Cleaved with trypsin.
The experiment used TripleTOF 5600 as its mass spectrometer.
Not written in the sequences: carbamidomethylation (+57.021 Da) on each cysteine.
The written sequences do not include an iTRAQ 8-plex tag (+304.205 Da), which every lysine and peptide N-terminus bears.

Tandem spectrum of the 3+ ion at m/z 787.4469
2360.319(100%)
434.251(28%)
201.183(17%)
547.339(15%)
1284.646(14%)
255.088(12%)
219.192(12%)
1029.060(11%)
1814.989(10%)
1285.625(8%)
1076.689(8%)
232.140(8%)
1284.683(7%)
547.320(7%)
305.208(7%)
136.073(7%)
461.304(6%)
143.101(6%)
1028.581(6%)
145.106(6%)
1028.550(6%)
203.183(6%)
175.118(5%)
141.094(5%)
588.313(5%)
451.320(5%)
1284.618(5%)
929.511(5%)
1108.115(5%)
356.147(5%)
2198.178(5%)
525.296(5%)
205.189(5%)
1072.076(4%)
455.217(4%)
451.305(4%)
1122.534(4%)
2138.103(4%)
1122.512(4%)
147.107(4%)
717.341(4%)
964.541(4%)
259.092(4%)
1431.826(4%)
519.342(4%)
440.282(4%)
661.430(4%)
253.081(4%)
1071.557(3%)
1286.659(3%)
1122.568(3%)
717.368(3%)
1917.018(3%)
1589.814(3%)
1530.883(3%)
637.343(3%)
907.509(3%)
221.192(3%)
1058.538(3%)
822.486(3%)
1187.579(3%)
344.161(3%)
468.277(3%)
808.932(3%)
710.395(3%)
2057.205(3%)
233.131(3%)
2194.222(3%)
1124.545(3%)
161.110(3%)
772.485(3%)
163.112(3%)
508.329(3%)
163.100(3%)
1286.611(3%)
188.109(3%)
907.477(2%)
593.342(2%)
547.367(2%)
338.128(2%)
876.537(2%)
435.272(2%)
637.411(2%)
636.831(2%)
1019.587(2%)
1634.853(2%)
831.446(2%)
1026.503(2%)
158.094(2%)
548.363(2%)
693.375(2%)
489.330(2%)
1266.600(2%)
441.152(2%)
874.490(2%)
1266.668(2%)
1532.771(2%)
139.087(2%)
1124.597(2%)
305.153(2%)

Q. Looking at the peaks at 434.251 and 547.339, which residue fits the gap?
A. The two peaks differ by 113.088; this matches leucine or isoleucine (L/I), residue mass 113.084.

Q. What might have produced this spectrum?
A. ELPKPEEVIEQVEGR
Conf.: confident, 99%

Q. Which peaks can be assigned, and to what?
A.
m/z 158.094: y(1)-17
m/z 175.118: y(1)
m/z 232.140: y(2)
m/z 344.161: y(3)-17
m/z 356.147: int PEE
m/z 434.251: b(1)
m/z 519.342: a(2)
m/z 547.339: b(2)
m/z 588.313: y(5)
m/z 717.341: y(6)
m/z 822.486: b(9)^2+
m/z 907.509: y(13)^2+
m/z 929.511: y(8)
m/z 1058.538: y(9)
m/z 1076.689: b(4)
m/z 1187.579: y(10)
m/z 1284.646: y(11)
m/z 1431.826: b(7)
m/z 1530.883: b(8)
m/z 2360.319: p

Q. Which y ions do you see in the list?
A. y1, y2, y5, y6, y8, y9, y10, y11 and y13.

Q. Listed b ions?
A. b1, b2, b4, b7, b8 and b9.